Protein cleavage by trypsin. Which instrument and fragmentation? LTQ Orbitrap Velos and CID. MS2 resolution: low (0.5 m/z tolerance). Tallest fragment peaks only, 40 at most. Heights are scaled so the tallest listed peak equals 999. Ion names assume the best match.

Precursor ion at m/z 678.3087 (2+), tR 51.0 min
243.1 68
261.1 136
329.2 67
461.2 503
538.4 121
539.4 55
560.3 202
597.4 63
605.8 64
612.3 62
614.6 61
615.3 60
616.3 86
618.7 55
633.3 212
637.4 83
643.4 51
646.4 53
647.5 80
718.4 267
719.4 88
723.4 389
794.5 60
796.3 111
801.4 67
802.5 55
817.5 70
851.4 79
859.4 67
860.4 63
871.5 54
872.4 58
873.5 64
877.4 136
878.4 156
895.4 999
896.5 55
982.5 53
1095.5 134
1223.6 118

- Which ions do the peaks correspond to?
  261.1 = y2 +QN; 461.2 = y4 +SI; 560.3 = y5 +V; 723.4 = y6 +Y; 851.4 = y7 +Q; 633.3 = b6; 796.3 = b7 +Y; 895.4 = b8 +V; 982.5 = b9 +S; 1095.5 = b10 +I; 1223.6 = b11 +Q; 243.1 = y2-H2O; 615.3 = b6-H2O; 616.3 = b6-NH3; 877.4 = b8-H2O; 878.4 = b8-NH3; 896.5 = b8 13C

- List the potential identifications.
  {"DSSTNQYVSIQN": "very high, 99%"}

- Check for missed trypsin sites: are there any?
  No missed sites.